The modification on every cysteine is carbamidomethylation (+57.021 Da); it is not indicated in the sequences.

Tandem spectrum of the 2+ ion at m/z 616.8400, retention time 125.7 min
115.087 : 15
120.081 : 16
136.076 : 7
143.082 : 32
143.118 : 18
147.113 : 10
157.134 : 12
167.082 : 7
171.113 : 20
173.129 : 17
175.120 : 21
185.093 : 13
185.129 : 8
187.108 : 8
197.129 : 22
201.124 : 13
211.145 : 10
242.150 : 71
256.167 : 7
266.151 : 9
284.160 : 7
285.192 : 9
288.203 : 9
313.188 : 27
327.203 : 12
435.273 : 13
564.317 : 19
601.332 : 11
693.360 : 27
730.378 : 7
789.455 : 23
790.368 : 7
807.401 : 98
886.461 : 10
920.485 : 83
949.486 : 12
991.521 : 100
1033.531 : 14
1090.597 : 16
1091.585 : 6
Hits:
* AAVALNEEFLR 0.99
PTMs: none
Elemental formula: C55H89N15O17
Calculated mass: 1231.6561 Da
Mass error: +7.6 ppm
Share of listed intensity explained: 73%
Protein match: Desmoglein-2 (DSG2, Q14126)
Protein positions: 763-773
Order not fixed by the main ion series: none
What each peak is:
y8 991.521
y6 807.401
y7 920.485
b3 242.150
b2 143.082
y5 693.360
b4 313.188
y1 175.120
int. AV 171.113
y4 564.317
int. AV-CO 143.118
y9 1090.597
immonium F 120.081
a2 115.087
y3 435.273
int. AL-CO 157.134
a4 285.192
y2 288.203
int. AL 185.129
y6-NH3 790.368

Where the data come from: Species of origin: Homo sapiens. Experimental condition: material: colorectal tissue, microdissected cells (FFPE); clinical group: adenoma. The data were collected using HCD fragmentation.